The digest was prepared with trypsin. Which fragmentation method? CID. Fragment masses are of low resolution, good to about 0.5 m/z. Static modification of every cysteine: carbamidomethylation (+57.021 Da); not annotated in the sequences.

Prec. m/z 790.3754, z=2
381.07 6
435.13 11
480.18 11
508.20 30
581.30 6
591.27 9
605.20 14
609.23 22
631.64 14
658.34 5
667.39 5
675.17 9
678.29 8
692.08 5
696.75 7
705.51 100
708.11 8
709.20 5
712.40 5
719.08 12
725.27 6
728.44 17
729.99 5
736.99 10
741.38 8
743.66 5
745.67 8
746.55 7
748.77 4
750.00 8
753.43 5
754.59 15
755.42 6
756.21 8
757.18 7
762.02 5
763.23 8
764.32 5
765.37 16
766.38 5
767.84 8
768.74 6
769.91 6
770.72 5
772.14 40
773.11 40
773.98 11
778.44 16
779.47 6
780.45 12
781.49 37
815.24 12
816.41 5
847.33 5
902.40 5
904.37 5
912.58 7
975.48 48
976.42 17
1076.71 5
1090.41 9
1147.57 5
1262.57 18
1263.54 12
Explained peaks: [(605.20, "b6"), (678.29, "y5"), (705.51, "y12^2+"), (762.02, "y13^2+"), (765.37, "y6"), (766.38, "y6 M+1"), (781.49, "precursor-H2O^2+"), (815.24, "b8"), (816.41, "b8 M+1"), (902.40, "b9"), (975.48, "y8"), (976.42, "y8 M+1"), (1090.41, "y9"), (1147.57, "y10"), (1262.57, "y11"), (1263.54, "y11 M+1")]
Proposed peptide: GIFN[+0.9840]GDPLSCETLR
How sure: 0.98
Theoretical neutral mass: 1578.7348 Da
Mass error: +0.9 ppm
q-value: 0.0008